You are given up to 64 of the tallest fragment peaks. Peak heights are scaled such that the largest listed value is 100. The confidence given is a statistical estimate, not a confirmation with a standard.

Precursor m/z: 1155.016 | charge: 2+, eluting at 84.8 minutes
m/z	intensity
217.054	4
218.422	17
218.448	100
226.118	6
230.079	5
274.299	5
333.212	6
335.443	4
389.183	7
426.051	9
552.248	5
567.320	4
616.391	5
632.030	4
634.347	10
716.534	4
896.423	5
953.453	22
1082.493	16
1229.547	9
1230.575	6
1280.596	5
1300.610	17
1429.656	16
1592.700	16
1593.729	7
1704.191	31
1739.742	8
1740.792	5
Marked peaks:
y3	333.212
y6	634.347
y8	896.423
y9	953.453
y10	1082.493
y11	1229.547
y12	1300.610
y13	1429.656
y14	1592.700
b4-18	389.183
b5-18	552.248
Putative peptide: TAFSYFYEAFEGFDSVDSVK
Confidence: high, 90%
Runners-up: none close
PTMs: none | Elemental formula: C109H145N21O35 | Calculated mass: 2308.0212 Da | Backbone bonds with an ion: 9 of 19 | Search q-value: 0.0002 | Neutral mass: 2308.017 Da

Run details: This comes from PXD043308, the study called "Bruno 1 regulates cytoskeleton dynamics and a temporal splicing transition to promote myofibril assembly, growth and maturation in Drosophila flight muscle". The analysed material came from Drosophila melanogaster. Experimental condition: material: flight muscle. Proteins were subjected to digestion with trypsin. The fragmentation method was HCD, and the measurements were made on Q Exactive HF.